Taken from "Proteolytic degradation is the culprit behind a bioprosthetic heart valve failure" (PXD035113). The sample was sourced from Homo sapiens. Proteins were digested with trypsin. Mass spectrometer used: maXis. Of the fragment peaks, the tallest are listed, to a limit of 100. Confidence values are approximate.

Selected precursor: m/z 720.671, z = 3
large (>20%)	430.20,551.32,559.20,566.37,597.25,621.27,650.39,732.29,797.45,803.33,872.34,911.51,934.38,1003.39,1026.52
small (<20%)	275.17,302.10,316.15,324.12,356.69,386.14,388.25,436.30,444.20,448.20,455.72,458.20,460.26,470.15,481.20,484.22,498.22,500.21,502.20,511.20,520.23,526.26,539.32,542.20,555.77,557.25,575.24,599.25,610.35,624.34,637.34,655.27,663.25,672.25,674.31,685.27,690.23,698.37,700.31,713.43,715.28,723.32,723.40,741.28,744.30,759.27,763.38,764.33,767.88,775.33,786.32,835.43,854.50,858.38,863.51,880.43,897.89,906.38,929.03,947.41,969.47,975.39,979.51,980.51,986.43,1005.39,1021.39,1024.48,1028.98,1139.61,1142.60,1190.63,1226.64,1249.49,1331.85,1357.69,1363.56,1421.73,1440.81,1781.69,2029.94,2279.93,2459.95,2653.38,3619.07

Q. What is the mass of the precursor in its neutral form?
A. Take the m/z, subtract 1.00728, multiply what remains by 3, and you get 2158.991 Da.

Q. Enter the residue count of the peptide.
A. Length: 21 residues.

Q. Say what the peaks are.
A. {"275.17": "y3", "302.10": "internal N[Deamidated]GE", "316.15": "internal SLD", "388.25": "y4", "551.32": "y5", "599.25": "b6-H2O", "650.39": "y6", "732.29": "b7", "763.38": "y15-H2O²⁺", "775.33": "a8", "797.45": "y7", "803.33": "b8", "911.51": "y9", "934.38": "b9", "1003.39": "b10-H2O", "1021.39": "b10", "1026.52": "y10", "1139.61": "y11", "1226.64": "y12", "1249.49": "b12", "1357.69": "y13", "1363.56": "b14"}

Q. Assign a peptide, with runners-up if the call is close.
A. IMN[Deamidated]GEADAMSLDGGFVYIAGK 0.90

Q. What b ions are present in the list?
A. b7, b8, b9, b10, b12 and b14.

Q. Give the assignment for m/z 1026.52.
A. You are looking at y10 at m/z 1026.52, which corresponds to the last 10 residues (DGGFVYIAGK), charge 1+.